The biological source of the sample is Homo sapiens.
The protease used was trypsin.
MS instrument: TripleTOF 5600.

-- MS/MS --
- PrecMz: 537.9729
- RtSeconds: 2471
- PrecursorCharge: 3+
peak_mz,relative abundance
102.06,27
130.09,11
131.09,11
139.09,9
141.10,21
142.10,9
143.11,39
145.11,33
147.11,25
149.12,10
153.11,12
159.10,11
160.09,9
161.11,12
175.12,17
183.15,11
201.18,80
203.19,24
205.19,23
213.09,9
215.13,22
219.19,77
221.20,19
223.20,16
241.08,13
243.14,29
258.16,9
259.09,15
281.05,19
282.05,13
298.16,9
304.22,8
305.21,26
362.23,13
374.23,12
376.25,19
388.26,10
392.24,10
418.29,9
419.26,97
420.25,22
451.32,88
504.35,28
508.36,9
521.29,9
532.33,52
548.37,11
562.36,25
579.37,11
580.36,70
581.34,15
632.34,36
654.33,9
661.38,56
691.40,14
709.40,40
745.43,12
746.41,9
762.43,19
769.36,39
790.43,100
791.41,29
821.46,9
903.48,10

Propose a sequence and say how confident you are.
  [iTRAQ8plex]-NLEELEEK[iTRAQ8plex] (confidence 0.99)

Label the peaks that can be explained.
305.21 (cleaved tag) | 419.26 (b1) | 451.32 (y1) | 504.35 (a2) | 532.33 (b2) | 562.36 (y2-H2O) | 580.36 (y2) | 661.38 (b3) | 691.40 (y3-H2O) | 709.40 (y3) | 790.43 (b4)

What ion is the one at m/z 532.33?
At m/z 532.33: b2, corresponding to the first 2 residues (NL), charge 1+.